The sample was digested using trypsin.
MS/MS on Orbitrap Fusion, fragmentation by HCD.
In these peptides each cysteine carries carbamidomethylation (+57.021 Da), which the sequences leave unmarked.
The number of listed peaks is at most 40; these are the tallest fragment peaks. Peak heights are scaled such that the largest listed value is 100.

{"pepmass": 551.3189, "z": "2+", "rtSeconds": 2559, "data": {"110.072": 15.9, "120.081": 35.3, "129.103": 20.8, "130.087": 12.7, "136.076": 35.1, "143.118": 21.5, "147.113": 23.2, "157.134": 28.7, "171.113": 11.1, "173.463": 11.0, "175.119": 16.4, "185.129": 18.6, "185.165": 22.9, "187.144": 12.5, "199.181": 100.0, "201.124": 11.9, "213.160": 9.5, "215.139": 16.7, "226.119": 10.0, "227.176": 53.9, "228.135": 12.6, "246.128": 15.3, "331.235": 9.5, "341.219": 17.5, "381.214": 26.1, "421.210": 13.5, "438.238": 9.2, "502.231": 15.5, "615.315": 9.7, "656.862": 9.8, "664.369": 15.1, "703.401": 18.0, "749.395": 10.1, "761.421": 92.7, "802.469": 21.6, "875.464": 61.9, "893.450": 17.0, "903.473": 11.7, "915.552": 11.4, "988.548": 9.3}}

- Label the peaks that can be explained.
    147.113 y1
  331.235 y3
  664.369 y6
  761.421 y7
  381.214 y7++
  875.464 y8
  438.238 y8++
  988.548 y9
  227.176 b2
  341.219 b3
  129.103 y1-H2O
  130.087 y1-NH3
  199.181 a2
  157.134 internal-AI-CO
  185.129 internal-AI
  228.135 internal-LN
  502.231 internal-PGFEA
  615.315 internal-PGFEAI
  120.081 Imm-F

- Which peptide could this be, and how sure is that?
  LLNPGFEAIK (0.99)